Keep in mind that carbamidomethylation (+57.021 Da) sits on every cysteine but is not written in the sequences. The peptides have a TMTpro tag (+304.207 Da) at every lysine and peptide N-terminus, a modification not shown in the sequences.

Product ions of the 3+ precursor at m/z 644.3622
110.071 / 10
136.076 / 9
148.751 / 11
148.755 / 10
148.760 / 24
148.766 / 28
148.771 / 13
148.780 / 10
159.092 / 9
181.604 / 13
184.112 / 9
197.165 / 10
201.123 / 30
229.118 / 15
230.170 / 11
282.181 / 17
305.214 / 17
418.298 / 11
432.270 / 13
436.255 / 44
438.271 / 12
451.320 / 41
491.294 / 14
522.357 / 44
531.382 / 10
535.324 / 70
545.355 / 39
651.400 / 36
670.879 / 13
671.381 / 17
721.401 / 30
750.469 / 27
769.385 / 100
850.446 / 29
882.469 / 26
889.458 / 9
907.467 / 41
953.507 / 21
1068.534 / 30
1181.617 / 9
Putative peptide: WYDIADLVEAK
P(correct): 0.99
Chemical formula: C78[13C]14H141N15[15N]4O25; Calculated mass: 1930.0697 Da; Explained intensity: 41%; From protein: Katanin p60 ATPase-containing subunit A1 (Katna1, Q9WV86); Taxon: Mus musculus; Observed mass: 1930.065 Da; Residues whose order the peaks leave open: Y2-D3
Fragment ions: {"136.076": "Imm-Y", "159.092": "Imm-W", "305.214": "whole tag", "451.320": "y1", "491.294": "b1", "522.357": "y2", "651.400": "y3", "750.469": "y4", "769.385": "b3", "882.469": "b4", "953.507": "b5", "1068.534": "b6", "1181.617": "b7"}

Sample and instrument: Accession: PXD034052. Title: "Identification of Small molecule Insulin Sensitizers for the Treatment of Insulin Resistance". Species: Mus musculus. Sample conditions: multiplex: pooled TMTpro-16plex channels of mixed experimental conditions. Proteolytic enzyme: trypsin. The fragmentation method was HCD, and the measurements were made on Orbitrap Eclipse.